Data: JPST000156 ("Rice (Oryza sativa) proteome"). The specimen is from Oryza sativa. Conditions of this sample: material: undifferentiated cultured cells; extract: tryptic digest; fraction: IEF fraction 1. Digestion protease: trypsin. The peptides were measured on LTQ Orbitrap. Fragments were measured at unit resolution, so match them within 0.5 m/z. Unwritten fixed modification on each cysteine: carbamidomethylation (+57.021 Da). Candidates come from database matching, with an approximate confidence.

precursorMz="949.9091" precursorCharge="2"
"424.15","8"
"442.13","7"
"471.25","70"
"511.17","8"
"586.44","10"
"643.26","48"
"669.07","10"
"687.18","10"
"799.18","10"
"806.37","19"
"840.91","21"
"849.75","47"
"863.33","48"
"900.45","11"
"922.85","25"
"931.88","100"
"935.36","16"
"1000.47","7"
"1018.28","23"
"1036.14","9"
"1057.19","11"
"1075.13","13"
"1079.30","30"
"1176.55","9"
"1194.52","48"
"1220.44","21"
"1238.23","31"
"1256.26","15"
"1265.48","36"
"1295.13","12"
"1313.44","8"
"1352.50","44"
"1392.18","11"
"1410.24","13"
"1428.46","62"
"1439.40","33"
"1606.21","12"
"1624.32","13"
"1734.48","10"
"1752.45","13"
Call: EATGTSSADDTGYGDPVQK (confidence 99%)
Modified residues: none; Monoisotopic mass: 1897.8177 Da; Precursor mass error: -7.4 ppm; Share of listed intensity explained: 68%; Bonds covered: 14 of 18
Assignments:
y4 471.25
y5 586.44
y6 643.26
y7 806.37
y8 863.33
y10 1079.30
y11 1194.52
y12 1265.48
y13 1352.50
y14 1439.40
y16^2 799.18
y17^2 849.75
b10 935.36
b11 1036.14
b13 1256.26
b14 1313.44
b15 1428.46
b18 1752.45
y11-H2O 1176.55
y17-H2O^2 840.91
b5-H2O 442.13
b8-H2O 687.18
b11-H2O 1018.28
b18-H2O 1734.48